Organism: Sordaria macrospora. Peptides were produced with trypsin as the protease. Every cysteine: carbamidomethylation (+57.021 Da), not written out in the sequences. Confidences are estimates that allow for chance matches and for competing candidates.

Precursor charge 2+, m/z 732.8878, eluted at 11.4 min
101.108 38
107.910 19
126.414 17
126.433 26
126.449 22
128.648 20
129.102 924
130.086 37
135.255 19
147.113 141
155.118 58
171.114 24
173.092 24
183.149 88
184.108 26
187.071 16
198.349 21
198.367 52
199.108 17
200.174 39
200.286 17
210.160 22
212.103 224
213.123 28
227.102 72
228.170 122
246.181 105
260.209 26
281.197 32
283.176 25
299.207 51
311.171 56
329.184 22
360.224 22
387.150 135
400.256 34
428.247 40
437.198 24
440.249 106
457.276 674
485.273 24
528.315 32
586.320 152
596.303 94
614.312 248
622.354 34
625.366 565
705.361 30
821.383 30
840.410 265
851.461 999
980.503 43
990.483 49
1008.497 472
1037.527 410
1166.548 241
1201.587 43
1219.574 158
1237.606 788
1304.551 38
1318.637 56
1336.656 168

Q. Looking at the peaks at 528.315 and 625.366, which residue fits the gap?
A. With a residue mass of 97.053, proline (P) matches the gap of 97.051.

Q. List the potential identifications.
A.
- KVAEGEPEPAPNVK | confident, 99%

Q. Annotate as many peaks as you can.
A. 101.108 a1, 129.102 y1-H2O, 130.086 y1-NH3, 147.113 y1, 171.114 int(VA), 184.108 int(PN-CO), 187.071 int(EG), 199.108 int(EP-CO), 200.174 a2, 210.160 b2-H2O, 212.103 int(PN), 227.102 int(EP), 228.170 b2, 246.181 y2, 281.197 b3-H2O, 299.207 b3, 311.171 int(PNV), 360.224 y3, 387.150 int(AEGE), 400.256 a4, 428.247 b4, 440.249 y4-NH3, 457.276 y4, 485.273 b5, 528.315 y5, 586.320 a6, 596.303 b6-H2O, 614.312 b6, 625.366 y6, 840.410 b8, 851.461 y8, 980.503 y9, 990.483 b10-H2O, 1008.497 b10, 1037.527 y10, 1201.587 b12-H2O, 1237.606 y12